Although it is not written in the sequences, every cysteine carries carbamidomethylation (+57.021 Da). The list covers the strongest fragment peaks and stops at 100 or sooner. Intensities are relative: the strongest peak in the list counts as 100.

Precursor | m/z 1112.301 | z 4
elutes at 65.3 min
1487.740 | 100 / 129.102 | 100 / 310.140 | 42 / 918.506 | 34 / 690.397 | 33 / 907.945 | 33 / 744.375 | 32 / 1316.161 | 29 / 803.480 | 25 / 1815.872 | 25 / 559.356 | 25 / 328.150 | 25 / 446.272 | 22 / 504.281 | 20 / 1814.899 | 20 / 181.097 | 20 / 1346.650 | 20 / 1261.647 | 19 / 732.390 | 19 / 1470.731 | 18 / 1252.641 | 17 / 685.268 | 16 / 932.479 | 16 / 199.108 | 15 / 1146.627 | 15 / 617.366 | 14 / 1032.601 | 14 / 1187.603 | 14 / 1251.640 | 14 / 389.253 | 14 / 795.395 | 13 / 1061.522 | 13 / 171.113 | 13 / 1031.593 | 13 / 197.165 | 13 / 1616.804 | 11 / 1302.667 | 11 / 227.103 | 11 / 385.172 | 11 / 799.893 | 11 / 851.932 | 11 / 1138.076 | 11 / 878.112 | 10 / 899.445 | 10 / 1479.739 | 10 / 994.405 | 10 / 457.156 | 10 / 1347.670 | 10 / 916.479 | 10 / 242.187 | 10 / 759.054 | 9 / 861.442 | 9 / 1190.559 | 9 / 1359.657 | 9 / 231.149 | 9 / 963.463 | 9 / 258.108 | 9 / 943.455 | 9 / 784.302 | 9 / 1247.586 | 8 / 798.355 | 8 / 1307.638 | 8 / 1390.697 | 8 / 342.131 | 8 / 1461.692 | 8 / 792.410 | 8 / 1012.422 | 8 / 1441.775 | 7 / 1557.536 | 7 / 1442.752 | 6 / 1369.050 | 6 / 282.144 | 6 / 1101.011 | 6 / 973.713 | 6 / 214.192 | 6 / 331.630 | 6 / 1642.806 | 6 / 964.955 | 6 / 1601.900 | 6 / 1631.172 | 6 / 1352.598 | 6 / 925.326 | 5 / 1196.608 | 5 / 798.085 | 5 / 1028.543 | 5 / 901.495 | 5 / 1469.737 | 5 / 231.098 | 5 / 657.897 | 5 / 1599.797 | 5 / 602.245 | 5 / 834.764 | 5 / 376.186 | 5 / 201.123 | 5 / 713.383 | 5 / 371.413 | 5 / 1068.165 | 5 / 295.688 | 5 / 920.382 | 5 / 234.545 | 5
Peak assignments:
* 446.272 = y4
* 559.356 = y5
* 690.397 = y6
* 803.480 = y7
* 918.506 = y8
* 1031.593 = y9
* 1146.627 = y10
* 1261.647 = y11
* 1390.697 = y12
* 1487.740 = y13
* 744.375 = y13++
* 1616.804 = y14
* 1814.899 = y16
* 907.945 = y16++
* 1599.797 = y28++
* 242.187 = b2
* 389.253 = b3
* 504.281 = b4
* 617.366 = b5
* 732.390 = b6
* 861.442 = b7
* 932.479 = b8
* 1061.522 = b9
* 1190.559 = b10
* 1247.586 = b11
* 1346.650 = b12
* 795.395 = b14++
* 851.932 = b15++
* 1138.076 = b20++
* 759.054 = b20+++
* 1187.603 = b21++
* 1251.640 = b22++
* 834.764 = b22+++
* 1316.161 = b23++
* 1479.739 = b26++
* 129.102 = y1-H2O
* 901.495 = y8-NH3
* 1469.737 = y13-H2O
* 1470.731 = y13-NH3
* 799.893 = y14-H2O++
* 899.445 = y16-NH3++
* 963.463 = y17-H2O++
* 1028.543 = b18-NH3++
* 1307.638 = b23-NH3++
* 214.192 = a2
* 171.113 = int(LG)
* 181.097 = int(PT-H2O)
* 199.108 = int(PT)
* 227.103 = int(EP)
* 231.098 = int(TE)
* 258.108 = int(QE)
* 310.140 = int(EPT-H2O)
* 328.150 = int(EPT)
* 342.131 = int(PED)
* 376.186 = int(IFD)
* 457.156 = int(PEDD)
* 685.268 = int(PEDDLD)
* 1032.601 = y9 isotope
Hits:
  KIFDIDEAEEGVKDLKIESDVQEPTEPEDDLDIMLGNKK via the M+1 peak, 90%
Elemental formula: C192H310N46O72S
Share of listed intensity explained: 76%
Bond coverage: 28 of 38
Residues whose order the peaks leave open: K1-I2, K13-D14, K16-D20, P24-T25, G36-K39

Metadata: Organism(s): Homo sapiens. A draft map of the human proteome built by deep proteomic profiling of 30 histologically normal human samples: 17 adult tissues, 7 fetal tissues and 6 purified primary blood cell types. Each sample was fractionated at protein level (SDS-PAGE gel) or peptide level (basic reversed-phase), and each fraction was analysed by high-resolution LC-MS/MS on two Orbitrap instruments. Conditions of this sample: clinical group: histologically normal; time: fetal; material: ovary; extract: basic reversed-phase peptide fractionation; method: basic reversed-phase fractionation, LTQ Orbitrap Elite; fraction: 05. Peptides were produced with trypsin as the protease. Note that fragmentation was by HCD.